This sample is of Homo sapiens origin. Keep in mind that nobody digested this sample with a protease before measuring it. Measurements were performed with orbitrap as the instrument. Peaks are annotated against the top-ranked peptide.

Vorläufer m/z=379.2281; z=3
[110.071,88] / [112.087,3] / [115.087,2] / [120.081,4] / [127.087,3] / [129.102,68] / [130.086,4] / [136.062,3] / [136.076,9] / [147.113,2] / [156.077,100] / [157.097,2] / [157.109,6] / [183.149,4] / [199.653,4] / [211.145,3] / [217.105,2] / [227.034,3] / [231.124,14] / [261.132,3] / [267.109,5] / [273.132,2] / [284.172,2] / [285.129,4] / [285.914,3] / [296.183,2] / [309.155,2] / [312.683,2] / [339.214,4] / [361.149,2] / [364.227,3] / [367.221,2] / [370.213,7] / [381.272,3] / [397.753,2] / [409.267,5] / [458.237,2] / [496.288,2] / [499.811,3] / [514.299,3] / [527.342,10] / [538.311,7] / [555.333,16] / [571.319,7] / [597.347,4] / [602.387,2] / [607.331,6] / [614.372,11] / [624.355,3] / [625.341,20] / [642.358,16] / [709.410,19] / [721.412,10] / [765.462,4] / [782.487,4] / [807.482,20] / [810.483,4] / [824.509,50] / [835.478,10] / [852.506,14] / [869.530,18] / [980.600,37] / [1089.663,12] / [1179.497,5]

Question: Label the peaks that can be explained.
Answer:
156.077,y1
284.172,y2
157.109,b2^2
555.333,b4
370.213,b6^2
852.506,b7
980.600,b8
296.183,b2-NH3
409.267,b3-NH3
538.311,b4-NH3
624.355,b5-H2O
625.341,b5-NH3
312.683,b5-H2O^2
721.412,b6-H2O
835.478,b7-NH3
527.342,a4
824.509,a7
183.149,PL-CO internal
211.145,PL internal
110.071,imm H
112.087,imm R-NH3

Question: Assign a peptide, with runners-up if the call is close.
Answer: RRIESPLKH (high, 99%)

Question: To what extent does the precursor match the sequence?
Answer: From the calculated m/z, 379.2280, an error of +0.3 ppm follows.

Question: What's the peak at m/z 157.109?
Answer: The peak at m/z 157.109 is the ion b2^2, which here means the first 2 residues (RR), charge 2+.

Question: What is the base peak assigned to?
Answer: m/z 156.077 corresponds to y1, i.e. the last residue (H), charge 1+.